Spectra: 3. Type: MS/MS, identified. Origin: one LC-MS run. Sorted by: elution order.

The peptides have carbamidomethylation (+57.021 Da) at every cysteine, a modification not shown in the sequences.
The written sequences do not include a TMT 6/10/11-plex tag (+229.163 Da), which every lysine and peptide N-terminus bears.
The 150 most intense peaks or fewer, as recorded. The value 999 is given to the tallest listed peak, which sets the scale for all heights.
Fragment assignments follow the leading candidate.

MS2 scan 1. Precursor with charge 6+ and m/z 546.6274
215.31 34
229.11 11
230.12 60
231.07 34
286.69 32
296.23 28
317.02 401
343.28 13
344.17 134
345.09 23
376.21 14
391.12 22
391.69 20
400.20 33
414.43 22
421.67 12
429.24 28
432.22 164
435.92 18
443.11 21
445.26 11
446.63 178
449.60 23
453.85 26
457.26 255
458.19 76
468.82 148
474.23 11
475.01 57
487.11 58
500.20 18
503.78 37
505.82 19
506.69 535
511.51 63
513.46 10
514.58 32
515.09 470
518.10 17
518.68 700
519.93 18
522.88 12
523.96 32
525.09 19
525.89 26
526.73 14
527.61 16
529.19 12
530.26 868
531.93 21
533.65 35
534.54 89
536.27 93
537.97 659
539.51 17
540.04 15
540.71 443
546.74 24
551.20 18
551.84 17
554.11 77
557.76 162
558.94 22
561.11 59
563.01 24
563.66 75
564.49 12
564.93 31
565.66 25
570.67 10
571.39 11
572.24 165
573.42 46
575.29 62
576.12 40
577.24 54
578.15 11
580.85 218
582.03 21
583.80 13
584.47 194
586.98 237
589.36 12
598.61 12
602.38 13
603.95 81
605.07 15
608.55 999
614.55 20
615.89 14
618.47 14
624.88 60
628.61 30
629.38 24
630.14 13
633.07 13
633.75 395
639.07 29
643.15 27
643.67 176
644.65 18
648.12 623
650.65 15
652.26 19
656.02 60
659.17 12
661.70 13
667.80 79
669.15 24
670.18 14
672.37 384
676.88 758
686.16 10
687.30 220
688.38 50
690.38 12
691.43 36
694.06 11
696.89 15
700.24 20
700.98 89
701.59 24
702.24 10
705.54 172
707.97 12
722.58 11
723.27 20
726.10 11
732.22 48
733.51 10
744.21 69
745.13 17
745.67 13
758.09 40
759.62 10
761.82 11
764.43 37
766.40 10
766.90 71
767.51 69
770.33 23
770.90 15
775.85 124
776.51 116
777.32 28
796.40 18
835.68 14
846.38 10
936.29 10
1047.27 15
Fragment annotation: 530.26 [y12+++] | 344.17 [b1] | 457.26 [b2] | 572.24 [b3] | 687.30 [b4] | 744.21 [b5] | 775.85 [b12++] | 586.98 [b14+++] | 429.24 [a2] | 458.19 [b2 isotope] | 573.42 [b3 isotope] | 688.38 [b4 isotope] | 745.13 [b5 isotope]
Proposed peptides:
1) NIDDGTSDRPYSHALVAGIDRYPRK	98%

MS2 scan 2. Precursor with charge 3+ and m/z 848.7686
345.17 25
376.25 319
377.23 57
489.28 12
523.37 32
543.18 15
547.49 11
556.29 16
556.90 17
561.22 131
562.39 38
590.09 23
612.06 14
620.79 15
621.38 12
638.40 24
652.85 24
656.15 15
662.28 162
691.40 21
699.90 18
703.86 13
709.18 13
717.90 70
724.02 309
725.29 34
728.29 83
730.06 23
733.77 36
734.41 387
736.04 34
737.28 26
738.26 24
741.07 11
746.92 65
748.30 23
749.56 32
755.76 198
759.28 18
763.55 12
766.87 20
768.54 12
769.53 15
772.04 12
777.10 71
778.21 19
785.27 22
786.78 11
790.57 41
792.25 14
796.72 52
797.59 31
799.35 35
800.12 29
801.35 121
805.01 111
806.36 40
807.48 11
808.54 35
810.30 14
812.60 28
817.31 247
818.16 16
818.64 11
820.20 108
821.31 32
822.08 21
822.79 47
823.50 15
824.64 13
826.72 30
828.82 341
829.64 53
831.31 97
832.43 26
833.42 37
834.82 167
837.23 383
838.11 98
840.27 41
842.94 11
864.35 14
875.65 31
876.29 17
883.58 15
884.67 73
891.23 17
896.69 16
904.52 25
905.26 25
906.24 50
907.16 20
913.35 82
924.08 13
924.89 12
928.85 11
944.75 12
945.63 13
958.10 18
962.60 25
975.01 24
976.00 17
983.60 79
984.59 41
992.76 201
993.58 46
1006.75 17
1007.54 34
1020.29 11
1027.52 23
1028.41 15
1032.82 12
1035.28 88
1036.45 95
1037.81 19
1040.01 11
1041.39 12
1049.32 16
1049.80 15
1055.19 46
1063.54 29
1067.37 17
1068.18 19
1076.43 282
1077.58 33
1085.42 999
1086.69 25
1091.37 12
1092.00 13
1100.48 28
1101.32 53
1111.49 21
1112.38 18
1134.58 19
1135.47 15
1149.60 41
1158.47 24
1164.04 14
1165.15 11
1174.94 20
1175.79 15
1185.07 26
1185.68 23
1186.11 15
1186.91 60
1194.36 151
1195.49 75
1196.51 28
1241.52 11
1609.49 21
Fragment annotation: 376.25 [y1] | 638.40 [y3] | 1111.49 [y7] | 755.76 [y10++] | 820.20 [y11++] | 884.67 [y12++] | 992.76 [y14++] | 662.28 [y14+++] | 1100.48 [y16++] | 734.41 [y16+++] | 345.17 [b1] | 561.22 [b3] | 906.24 [b6] | 1035.28 [b7] | 652.85 [b9++] | 904.52 [b13++] | 1027.52 [b15++] | 1085.42 [b16++] | 724.02 [b16+++] | 817.31 [b12-H2O++] | 1076.43 [b16-NH3++ or b16-H2O++] | 377.23 [y1 isotope] | 562.39 [b3 isotope] | 907.16 [b6 isotope] | 1112.38 [y7 isotope]
Proposed peptides:
1) DTDSEEEIREAFRVFDK	99%

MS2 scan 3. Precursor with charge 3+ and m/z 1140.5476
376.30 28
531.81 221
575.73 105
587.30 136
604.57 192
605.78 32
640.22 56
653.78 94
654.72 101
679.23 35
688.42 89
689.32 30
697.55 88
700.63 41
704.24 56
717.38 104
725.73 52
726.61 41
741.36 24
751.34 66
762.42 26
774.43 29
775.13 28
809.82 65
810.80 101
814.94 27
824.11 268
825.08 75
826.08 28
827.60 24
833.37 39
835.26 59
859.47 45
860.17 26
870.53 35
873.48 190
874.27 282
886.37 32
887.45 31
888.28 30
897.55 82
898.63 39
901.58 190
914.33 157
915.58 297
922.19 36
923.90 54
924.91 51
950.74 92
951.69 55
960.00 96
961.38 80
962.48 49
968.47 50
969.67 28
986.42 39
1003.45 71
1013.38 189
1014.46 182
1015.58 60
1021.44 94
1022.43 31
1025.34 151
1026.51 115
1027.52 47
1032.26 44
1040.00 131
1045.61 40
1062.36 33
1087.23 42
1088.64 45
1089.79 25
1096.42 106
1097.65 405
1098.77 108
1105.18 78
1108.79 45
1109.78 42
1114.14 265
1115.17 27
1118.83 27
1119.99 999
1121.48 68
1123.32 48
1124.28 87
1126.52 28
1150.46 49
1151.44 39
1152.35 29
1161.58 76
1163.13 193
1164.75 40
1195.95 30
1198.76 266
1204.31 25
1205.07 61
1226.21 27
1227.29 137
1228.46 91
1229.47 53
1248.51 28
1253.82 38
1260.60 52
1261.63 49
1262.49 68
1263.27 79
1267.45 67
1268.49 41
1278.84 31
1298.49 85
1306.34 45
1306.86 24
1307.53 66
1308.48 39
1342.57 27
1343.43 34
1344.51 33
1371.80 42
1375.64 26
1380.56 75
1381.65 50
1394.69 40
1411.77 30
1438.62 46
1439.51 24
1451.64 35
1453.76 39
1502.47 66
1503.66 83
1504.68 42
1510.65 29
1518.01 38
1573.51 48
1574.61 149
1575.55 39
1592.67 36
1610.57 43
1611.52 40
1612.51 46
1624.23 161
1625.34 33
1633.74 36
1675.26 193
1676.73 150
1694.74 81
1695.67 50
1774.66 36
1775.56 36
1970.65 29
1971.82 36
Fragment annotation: 679.23 [y5] | 897.55 [y7] | 968.47 [y8] | 1025.34 [y9] | 1096.42 [y10] | 1227.29 [y11] | 1342.57 [y12] | 1502.47 [y13] | 1021.44 [y29+++] | 751.34 [b5] | 914.33 [b6] | 1013.38 [b7] | 1150.46 [b8] | 575.73 [b8++] | 604.57 [b9++] | 653.78 [b10++] | 697.55 [b11++] | 824.11 [b14++] | 873.48 [b15++] | 960.00 [b17++] | 1040.00 [b18++] | 898.63 [y7 isotope] | 969.67 [y8 isotope] | 1026.51 [y9 isotope] | 1151.44 [b8 isotope] | 1228.46 [y11 isotope]
Proposed peptides:
1) ESTFGYVHGVSGPVVTACDMAGAAM[Oxidation]YELVR	99%

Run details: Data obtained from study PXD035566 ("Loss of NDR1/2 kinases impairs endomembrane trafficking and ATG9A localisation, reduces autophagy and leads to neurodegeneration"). The biological source of the sample is Mus musculus. The sample: strain: C57BL/6J background; material: hippocampus; time: postnatal day 20; extract: total proteome (phospho-enrichment flow-through), high-pH reversed-phase fraction; tmt mix: 5 control and 5 Ndr1/2 double knockout hippocampi; fraction: high-pH fraction 4. The protein sample was treated with trypsin for digestion. The instrument was Orbitrap Eclipse, and the fragmentation method was CID. Fragment tolerance: 0.5 m/z.